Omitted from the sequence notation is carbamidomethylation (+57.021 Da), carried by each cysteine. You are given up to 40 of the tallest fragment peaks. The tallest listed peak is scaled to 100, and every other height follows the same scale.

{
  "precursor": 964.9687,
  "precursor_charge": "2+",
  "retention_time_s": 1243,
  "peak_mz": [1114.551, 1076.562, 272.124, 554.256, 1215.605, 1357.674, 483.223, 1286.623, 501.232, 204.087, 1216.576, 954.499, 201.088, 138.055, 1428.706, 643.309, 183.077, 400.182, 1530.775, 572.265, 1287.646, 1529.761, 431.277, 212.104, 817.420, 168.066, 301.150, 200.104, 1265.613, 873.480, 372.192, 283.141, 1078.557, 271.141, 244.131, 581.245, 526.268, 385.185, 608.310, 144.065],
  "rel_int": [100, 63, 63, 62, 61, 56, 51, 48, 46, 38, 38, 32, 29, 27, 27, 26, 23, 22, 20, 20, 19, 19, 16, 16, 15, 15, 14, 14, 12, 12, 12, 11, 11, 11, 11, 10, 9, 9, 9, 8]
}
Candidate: (ac)-SAAQTAAATPAEQEEQRK
Confidence in the match: firm, 99%
Next best: -
Modifications: acetylation on the N-terminus | Formula: C78H129N25O32 | Calculated mass: 1927.9235 Da | Precursor error: -0.4 ppm | Bonds covered: 10 of 17 | Observed mass: 1927.923 Da | Residues whose order the peaks leave open: S1-A2, P10-E12, Q13-E15, Q16-K18
What each peak is: 183.077 is b2-H2O, 200.104 is internal AQ, 201.088 is b2, 244.131 is a3, 271.141 is internal AAQ, 272.124 is b3, 283.141 is internal AQT-H2O, 301.150 is internal AQT, 372.192 is a4, 400.182 is b4, 431.277 is y3, 483.223 is b5-H2O, 501.232 is b5, 554.256 is b6-H2O, 572.265 is b6, 608.310 is y10²⁺, 643.309 is b7, 817.420 is y6, 1114.551 is y9, 1215.605 is y10, 1286.623 is y11, 1357.674 is y12, 1428.706 is y13, 1529.761 is y14, 1530.775 is y14+i

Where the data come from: Proteins were digested with trypsin. Fragment ions were generated by HCD.